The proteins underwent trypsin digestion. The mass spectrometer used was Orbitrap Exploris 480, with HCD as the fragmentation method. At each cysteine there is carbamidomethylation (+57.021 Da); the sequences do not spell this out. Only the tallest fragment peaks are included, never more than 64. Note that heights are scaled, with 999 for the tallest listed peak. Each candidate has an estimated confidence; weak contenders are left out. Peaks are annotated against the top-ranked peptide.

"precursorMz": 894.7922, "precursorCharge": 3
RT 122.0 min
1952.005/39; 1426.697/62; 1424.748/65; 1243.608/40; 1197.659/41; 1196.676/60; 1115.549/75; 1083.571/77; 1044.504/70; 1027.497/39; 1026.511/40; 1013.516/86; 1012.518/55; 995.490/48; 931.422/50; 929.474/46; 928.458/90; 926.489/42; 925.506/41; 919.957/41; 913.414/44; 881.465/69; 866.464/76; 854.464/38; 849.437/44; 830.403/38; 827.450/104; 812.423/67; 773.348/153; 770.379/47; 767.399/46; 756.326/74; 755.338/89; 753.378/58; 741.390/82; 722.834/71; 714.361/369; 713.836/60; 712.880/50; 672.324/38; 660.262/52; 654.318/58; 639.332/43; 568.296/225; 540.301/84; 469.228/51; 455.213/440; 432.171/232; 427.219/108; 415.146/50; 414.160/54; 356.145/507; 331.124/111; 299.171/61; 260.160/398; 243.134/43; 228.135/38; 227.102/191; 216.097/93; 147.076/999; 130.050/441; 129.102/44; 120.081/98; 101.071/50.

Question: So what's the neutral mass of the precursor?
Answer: In daltons, 2681.355, from (m/z − 1.00728) × 3.

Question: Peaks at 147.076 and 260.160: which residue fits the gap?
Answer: The gap equals 113.084 and corresponds to leucine or isoleucine (L/I), which has a residue mass of 113.084.

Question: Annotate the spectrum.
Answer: {"y1": 147.076, "y2": 260.160, "y6": 714.361, "y7": 827.450, "y9": 1012.518, "b2": 216.097, "b3": 331.124, "b4": 432.171, "b6": 660.262, "b7": 773.348, "b9": 931.422, "b10": 1044.504, "b11": 1115.549, "b13": 1243.608, "y1-NH3": 130.050, "y2-NH3": 243.134, "y8-NH3": 881.465, "y9-NH3": 995.490, "b4-H2O": 414.160, "b4-NH3": 415.146, "b7-H2O": 755.338, "b7-NH3": 756.326, "b9-H2O": 913.414, "int PE": 227.102, "int LN": 228.135, "int LNA": 299.171, "int PEE": 356.145, "int PEEV": 455.213, "int LPEE": 469.228, "int PEEVI": 568.296, "Q immonium": 101.071}

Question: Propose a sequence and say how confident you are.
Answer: TNDTPMIGTLAGANSLLNALPEEVIQ
Certainty: very strong
Other candidates: n/a